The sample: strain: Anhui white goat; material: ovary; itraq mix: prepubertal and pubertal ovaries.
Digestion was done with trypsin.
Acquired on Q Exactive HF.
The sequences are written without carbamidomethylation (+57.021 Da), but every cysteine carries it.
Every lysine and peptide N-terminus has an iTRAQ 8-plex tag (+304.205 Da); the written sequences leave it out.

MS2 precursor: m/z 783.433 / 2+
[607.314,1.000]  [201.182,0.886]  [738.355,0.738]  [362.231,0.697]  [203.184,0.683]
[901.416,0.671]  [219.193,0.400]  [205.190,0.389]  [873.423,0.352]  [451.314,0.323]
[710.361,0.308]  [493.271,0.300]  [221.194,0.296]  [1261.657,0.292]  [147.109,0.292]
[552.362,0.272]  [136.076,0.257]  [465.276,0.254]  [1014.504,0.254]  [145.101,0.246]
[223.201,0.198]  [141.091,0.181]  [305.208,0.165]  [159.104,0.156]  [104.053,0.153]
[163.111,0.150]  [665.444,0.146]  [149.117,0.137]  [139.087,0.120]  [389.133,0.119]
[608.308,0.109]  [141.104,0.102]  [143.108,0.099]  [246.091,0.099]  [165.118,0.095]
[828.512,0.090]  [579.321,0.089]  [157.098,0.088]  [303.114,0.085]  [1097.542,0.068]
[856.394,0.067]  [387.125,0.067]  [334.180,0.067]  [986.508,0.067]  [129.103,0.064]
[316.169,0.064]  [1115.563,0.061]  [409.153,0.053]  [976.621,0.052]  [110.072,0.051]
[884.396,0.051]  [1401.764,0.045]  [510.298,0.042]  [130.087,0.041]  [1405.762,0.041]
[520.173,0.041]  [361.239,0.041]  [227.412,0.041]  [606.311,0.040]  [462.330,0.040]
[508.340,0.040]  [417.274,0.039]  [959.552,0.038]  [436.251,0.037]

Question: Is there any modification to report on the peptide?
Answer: No, nothing to report.

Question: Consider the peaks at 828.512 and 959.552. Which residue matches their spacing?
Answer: Here the gap is 131.040, a match for methionine (M) with its residue mass of 131.040.

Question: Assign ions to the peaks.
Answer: imm(M) at 104.05, imm(Y) at 136.08, internal MN at 246.09, whole tag at 305.21, b1 at 362.23, internal NMY at 409.15, y1 at 451.31, a2 at 465.28, b2 at 493.27, y2 at 552.36, a3 at 579.32, b3 at 607.31, y3 at 665.44, a4 at 710.36, b4 at 738.36, y4 at 828.51, a5 at 873.42, b5-NH3 at 884.40, b5 at 901.42, y5 at 959.55, a6 at 986.51, b6 at 1014.50, b7-H2O at 1097.54, b7 at 1115.56

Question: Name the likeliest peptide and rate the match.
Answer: GMNMYLTK [confident, 99%]

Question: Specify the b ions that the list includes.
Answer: b1, b2, b3, b4, b5, b6 and b7.